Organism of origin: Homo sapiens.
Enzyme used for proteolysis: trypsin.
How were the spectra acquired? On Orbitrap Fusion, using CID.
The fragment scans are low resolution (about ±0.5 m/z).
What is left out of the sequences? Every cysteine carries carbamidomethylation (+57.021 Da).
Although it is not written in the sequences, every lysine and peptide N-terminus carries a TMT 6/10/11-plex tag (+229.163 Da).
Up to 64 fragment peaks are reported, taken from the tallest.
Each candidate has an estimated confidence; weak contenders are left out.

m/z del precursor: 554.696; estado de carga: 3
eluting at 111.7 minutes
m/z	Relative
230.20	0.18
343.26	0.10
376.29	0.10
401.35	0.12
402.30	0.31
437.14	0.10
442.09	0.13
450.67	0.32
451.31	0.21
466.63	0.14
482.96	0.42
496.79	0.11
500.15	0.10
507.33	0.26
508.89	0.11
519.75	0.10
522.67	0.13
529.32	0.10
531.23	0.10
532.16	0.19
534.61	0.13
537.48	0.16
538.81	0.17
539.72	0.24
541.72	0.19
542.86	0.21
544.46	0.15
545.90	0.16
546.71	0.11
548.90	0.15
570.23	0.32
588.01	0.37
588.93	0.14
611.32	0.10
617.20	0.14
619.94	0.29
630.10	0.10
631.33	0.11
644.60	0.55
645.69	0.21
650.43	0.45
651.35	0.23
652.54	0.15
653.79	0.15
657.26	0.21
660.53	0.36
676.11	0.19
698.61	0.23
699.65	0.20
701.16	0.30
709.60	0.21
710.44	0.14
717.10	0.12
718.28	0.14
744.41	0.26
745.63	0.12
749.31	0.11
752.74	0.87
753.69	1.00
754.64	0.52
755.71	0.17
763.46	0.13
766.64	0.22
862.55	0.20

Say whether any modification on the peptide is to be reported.
No, nothing to report.

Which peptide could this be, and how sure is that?
ITKYPLLISR
Certainty: 99%

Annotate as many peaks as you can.
343.26 (b1), 482.96 (b4++), 548.90 (parent-H2O+++), 588.01 (b6++), 644.60 (b7++), 660.53 (y9++), 701.16 (b8++), 744.41 (b9++)

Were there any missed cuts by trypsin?
Missed cleavages: 1; C-terminal to K3.

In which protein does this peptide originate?
Rho guanine nucleotide exchange factor 2 (ARHGEF2, Q92974), residues 391 to 400.

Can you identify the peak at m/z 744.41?
m/z 744.41: b9++, the first 9 residues (ITKYPLLIS), charge 2+.